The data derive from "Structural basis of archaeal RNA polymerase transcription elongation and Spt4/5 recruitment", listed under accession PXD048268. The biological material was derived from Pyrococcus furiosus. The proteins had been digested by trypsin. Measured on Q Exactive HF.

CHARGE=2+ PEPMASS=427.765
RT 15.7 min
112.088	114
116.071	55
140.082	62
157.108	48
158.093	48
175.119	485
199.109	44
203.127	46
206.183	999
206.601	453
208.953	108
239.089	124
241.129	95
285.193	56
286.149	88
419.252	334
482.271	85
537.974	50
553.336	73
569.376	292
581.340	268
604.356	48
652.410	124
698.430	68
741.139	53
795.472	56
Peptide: REPVVVR (0.99)
Modified residues: none
Monoisotopic mass: 853.5134 Da
Intensity explained: 43%
Cleavages seen: 4 of 6
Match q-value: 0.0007
Measured neutral mass: 853.515 Da
Interpreted peaks:
175.119,y1
419.252,precursor-NH3 2+
569.376,y5
581.340,b5
112.088,immonium R-NH3
286.149,b2
482.271,b4
285.193,y5 2+
158.093,y1-NH3
157.108,y1-H2O